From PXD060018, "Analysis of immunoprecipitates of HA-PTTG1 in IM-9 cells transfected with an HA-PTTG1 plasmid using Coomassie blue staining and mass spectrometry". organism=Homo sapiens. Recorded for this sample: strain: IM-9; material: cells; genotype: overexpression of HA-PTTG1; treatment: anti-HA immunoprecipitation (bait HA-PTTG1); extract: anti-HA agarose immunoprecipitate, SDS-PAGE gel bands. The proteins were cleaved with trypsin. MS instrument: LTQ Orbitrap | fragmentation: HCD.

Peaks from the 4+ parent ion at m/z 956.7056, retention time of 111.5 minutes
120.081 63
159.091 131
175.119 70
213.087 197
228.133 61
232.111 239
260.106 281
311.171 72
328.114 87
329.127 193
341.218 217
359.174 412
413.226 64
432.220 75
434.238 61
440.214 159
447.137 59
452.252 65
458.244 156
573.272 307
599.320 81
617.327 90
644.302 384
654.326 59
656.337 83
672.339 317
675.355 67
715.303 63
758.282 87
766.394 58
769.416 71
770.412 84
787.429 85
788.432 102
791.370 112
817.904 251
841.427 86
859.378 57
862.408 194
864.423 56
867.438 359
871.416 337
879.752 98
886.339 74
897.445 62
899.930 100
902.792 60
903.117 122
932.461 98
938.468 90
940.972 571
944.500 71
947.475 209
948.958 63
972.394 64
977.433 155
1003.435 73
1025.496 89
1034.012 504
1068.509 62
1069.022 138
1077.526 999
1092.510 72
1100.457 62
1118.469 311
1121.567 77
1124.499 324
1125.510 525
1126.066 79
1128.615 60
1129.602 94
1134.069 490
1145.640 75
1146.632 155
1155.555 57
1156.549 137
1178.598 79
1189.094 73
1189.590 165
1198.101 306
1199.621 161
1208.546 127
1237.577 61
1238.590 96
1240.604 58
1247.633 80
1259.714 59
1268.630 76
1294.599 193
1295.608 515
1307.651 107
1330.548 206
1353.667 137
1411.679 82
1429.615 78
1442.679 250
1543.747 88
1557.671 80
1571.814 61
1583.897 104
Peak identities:
| m/z | ion |
|---|---|
| 175.119 | y1 |
| 413.226 | y3 |
| 841.427 | y7 |
| 1178.598 | y10 |
| 1307.651 | y11 |
| 654.326 | y11^2 |
| 817.904 | y14^2 |
| 867.438 | y15^2 |
| 940.972 | y16^2 |
| 1034.012 | y17^2 |
| 1077.526 | y18^2 |
| 1134.069 | y19^2 |
| 1198.101 | y20^2 |
| 1247.633 | y21^2 |
| 1353.667 | y23^2 |
| 902.792 | y23^3 |
| 260.106 | b2 |
| 359.174 | b3 |
| 458.244 | b4 |
| 573.272 | b5 |
| 672.339 | b6 |
| 1003.435 | b9 |
| 1118.469 | b10 |
| 1330.548 | b12 |
| 1429.615 | b13 |
| 1557.671 | b14 |
| 932.461 | y16-NH3^2 |
| 1025.496 | y17-NH3^2 |
| 1069.022 | y18-NH3^2 |
| 1189.094 | y20-H2O^2 |
| 1189.590 | y20-NH3^2 |
| 1100.457 | b10-H2O |
| 232.111 | a2 |
| 213.087 | int DP |
| 228.133 | int VQ |
| 328.114 | int DDP |
| 341.218 | int VQI |
| 440.214 | int PDVQ |
| 447.137 | int SEDD |
| 120.081 | imm F |
| 159.091 | imm W |
Top candidate: C(+57.02)VVVDVSEDDPDVQISWFVNNVEVHTAQTQTHR
P(correct): 0.99
Competing matches: n/a
Modified residues: carbamidomethylation on C1
Elemental formula: C164H251N47O57S
Calculated monoisotopic mass: 3822.7908 Da
Precursor error: +0.7 ppm
Share of listed intensity explained: 53%
Backbone bonds with an ion: 20 of 32
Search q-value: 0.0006
Measured neutral mass: 3822.793 Da
Residues the ladder does not order: C1-V2, S7-D9, P11-D12, N20-V22, V24-T26, A27-Q30, T31-H32